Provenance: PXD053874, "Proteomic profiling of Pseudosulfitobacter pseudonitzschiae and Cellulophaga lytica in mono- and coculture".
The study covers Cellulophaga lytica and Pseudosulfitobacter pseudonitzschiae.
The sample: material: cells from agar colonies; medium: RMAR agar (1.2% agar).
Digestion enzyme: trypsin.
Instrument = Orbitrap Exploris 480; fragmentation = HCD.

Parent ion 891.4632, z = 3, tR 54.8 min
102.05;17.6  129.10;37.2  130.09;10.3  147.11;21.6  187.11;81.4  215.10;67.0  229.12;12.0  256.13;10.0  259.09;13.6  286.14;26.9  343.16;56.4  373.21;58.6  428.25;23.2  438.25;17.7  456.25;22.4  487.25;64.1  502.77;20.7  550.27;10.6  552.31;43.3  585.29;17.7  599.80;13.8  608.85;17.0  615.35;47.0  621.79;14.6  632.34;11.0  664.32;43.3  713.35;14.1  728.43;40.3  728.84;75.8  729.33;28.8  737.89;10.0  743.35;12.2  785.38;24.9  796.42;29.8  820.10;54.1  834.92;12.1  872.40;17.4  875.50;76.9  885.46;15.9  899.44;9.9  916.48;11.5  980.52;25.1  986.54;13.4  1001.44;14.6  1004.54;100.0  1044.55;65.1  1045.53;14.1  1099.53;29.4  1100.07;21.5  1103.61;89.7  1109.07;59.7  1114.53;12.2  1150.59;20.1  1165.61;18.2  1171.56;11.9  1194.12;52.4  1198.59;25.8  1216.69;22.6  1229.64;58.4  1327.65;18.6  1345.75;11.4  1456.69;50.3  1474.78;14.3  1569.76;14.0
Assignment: DVAGLEGAKEEVEEIVEFLKNPEK
Match confidence: almost certain, 99%
Chemical formula: C118H190N28O42
Matched intensity: 93%
Backbone bonds with an ion: 19 of 23
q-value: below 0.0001
Source protein: ATP-dependent zinc metalloprotease FtsH (ftsH, F0RAL5)
Residues whose order the peaks leave open: D1-V2, G7-A8, P22-E23
Peak assignments:
- 102.05: E immonium
- 129.10: y1-H2O
- 130.09: y1-NH3
- 147.11: y1
- 187.11: y3^2
- 215.10: b2
- 229.12: EV internal
- 259.09: EE internal
- 286.14: b3
- 343.16: b4
- 373.21: y3
- 428.25: a5
- 438.25: y7^2
- 456.25: b5
- 487.25: y4
- 502.77: y8^2
- 550.27: b11^2
- 552.31: y9^2
- 585.29: b6
- 599.80: b12^2
- 608.85: y10^2
- 615.35: y5
- 664.32: b13^2
- 713.35: b8
- 728.43: y6
- 728.84: b14^2
- 737.89: y12^2
- 785.38: b15^2
- 796.42: y21^3
- 820.10: y22^3
- 834.92: b16^2
- 875.50: y7
- 885.46: parent-H2O^3
- 899.44: b17^2
- 916.48: y15^2
- 980.52: y16^2
- 986.54: y8-H2O
- 1004.54: y8
- 1044.55: y18^2
- 1099.53: b11
- 1100.07: y19-H2O^2
- 1103.61: y9
- 1109.07: y19^2
- 1150.59: b21^2
- 1165.61: y20^2
- 1194.12: y21^2
- 1198.59: b12
- 1216.69: y10
- 1229.64: y22^2
- 1327.65: b13
- 1345.75: y11
- 1456.69: b14
- 1474.78: y12
- 1569.76: b15